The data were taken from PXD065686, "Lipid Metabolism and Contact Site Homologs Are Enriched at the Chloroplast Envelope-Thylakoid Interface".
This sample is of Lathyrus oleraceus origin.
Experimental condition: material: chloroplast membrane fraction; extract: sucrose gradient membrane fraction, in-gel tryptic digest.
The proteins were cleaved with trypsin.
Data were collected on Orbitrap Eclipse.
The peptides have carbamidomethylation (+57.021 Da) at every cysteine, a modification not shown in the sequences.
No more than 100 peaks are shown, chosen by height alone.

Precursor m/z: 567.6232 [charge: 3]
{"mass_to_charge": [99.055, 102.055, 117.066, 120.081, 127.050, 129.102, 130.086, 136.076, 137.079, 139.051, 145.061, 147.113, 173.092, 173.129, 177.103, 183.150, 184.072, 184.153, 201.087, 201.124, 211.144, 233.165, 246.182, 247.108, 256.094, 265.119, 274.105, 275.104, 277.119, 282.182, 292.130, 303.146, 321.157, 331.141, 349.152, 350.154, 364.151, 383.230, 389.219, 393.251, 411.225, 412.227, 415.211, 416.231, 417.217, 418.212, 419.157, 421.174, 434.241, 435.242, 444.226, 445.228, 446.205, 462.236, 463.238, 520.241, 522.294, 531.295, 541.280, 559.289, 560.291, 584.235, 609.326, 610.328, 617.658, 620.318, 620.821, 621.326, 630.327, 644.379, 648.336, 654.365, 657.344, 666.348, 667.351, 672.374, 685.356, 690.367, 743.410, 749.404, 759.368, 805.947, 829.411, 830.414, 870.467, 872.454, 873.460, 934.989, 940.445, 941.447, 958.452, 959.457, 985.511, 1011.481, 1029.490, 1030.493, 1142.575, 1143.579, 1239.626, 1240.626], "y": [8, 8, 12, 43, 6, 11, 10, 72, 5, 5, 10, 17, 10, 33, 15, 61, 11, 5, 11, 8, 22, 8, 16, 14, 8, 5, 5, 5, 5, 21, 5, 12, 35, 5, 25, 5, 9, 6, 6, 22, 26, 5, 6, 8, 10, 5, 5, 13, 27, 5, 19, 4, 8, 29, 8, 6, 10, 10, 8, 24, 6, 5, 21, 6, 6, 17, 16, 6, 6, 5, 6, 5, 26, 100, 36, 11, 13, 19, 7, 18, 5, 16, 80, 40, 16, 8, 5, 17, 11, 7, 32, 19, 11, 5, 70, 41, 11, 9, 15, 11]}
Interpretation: GSGFIPIAEYGSEFVK 0.99
Precursor mass error: +1.2 ppm
Intensity explained: 80%
Bond coverage: 13 of 15
Neutral mass: 1699.848 Da
Order not fixed by the main ion series: G1-S2, G3-F4
Peaks accounted for:
| m/z | ion |
|---|---|
| 147.113 | y1 |
| 246.182 | y2 |
| 393.251 | y3 |
| 522.294 | y4 |
| 609.326 | y5 |
| 666.348 | y6 |
| 829.411 | y7 |
| 415.211 | y7^2+ |
| 958.452 | y8 |
| 1029.490 | y9 |
| 1142.575 | y10 |
| 1239.626 | y11 |
| 620.318 | y11^2+ |
| 145.061 | b2 |
| 349.152 | b4 |
| 462.236 | b5 |
| 559.289 | b6 |
| 672.374 | b7 |
| 743.410 | b8 |
| 872.454 | b9 |
| 129.102 | y1-H2O |
| 130.086 | y1-NH3 |
| 648.336 | y6-H2O |
| 940.445 | y8-H2O |
| 1011.481 | y9-H2O |
| 127.050 | b2-H2O |
| 184.072 | b3-H2O |
| 331.141 | b4-H2O |
| 444.226 | b5-H2O |
| 541.280 | b6-H2O |
| 654.365 | b7-H2O |
| 117.066 | a2 |
| 321.157 | a4 |
| 434.241 | a5 |
| 531.295 | a6 |
| 644.379 | a7 |
| 173.092 | int AE-CO |
| 183.150 | int IP-CO |
| 201.087 | int AE |
| 211.144 | int IP |
| 256.094 | int GSE-H2O |
| 274.105 | int GSE |
| 277.119 | int EF |
| 282.182 | int PIA |
| 292.130 | int SGF |
| 364.151 | int AEY |
| 411.225 | int PIAE |
| 421.174 | int AEYG |
| 102.055 | imm E |
| 120.081 | imm F |
| 136.076 | imm Y |
| 137.079 | imm Y isotope |
| 184.153 | int IP-CO isotope |
| 350.154 | b4 isotope |
| 412.227 | int PIAE isotope |
| 435.242 | a5 isotope |
| 445.228 | b5-H2O isotope |
| 463.238 | b5 isotope |
| 560.291 | b6 isotope |
| 610.328 | y5 isotope |
| 620.821 | y11^2+ isotope |
| 621.326 | y11^2+ 2nd isotope |
| 667.351 | y6 isotope |
| 830.414 | y7 isotope |
| 873.460 | b9 isotope |
| 941.447 | y8-H2O isotope |
| 959.457 | y8 isotope |
| 1030.493 | y9 isotope |
| 1143.579 | y10 isotope |
| 1240.626 | y11 isotope |